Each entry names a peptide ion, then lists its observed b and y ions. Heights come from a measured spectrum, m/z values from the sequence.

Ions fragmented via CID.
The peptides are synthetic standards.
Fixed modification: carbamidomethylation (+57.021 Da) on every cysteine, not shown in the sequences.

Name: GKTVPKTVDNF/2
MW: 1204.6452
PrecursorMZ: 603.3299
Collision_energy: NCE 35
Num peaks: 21
186.124 13 b2
242.150 1 b5 2+
280.129 7 y2
287.171 5 b3
386.240 46 b4
395.156 3 y3
463.769 4 b9 2+
483.293 2 b5
494.225 3 y4
520.790 22 b10 2+
574.819 2 y10 2+
595.272 99 y5
611.388 3 b6
712.435 2 b7
723.367 2 y6
811.504 8 b8
820.420 100 y7
919.488 16 y8
926.531 16 b9
1020.536 31 y9
1040.573 2 b10

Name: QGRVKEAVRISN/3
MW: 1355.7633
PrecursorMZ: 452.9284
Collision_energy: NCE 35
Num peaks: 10
220.093 1 y2
333.177 2 y3
349.701 2 b6 2+
441.257 100 b4
489.278 3 y4
569.352 4 b5
588.346 5 y5
614.860 2 y11 2+
659.383 7 y6
788.426 3 y7

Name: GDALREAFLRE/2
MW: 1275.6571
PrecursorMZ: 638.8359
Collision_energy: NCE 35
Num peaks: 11
417.246 1 y3
513.278 2 b5
517.293 2 y8 2+
552.812 100 y9 2+
564.314 5 y4
565.309 8 b10 2+
610.325 9 y10 2+
713.358 1 b7
764.394 5 y6
860.426 3 b8
973.510 3 b9

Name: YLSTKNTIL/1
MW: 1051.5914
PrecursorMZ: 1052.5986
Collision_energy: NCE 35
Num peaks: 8
465.234 1 b4
588.372 4 y5
593.329 8 b5
689.419 10 y6
707.372 12 b6
776.451 8 y7
808.420 17 b7
921.504 100 b8